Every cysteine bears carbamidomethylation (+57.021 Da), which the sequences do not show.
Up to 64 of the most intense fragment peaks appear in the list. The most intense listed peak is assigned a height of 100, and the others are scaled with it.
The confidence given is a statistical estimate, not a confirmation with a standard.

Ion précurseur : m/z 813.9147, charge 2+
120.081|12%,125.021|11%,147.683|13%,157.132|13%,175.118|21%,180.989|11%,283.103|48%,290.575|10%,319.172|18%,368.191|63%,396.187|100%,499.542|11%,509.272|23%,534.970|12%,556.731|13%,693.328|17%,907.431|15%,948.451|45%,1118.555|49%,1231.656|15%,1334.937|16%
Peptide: [Gln->pyro-Glu]-QNGIIAVDNTLWSGR
Probability correct: 90%
Also possible: -
Precursor mass error: -0.8 ppm | Intensity explained: 69% | Bond coverage: 6 of 14 | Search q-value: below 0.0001 | Source protein: Caffeoyl-CoA O-methyltransferase (TRIADDRAFT_38523, B3SD90)
Ions assigned:
  175.118 y1
  319.172 y3
  948.451 y8
  1118.555 y10
  283.103 b3
  396.187 b4
  509.272 b5
  368.191 a4

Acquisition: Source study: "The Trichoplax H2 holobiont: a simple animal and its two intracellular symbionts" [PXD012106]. The sample under study is from Trichoplax sp. H2. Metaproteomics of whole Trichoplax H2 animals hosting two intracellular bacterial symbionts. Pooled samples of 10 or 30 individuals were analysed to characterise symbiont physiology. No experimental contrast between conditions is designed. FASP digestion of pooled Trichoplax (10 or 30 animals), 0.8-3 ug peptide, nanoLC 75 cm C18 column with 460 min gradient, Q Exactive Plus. Sample details: material: whole animals. The digestion used trypsin. The experiment used HCD for fragmentation.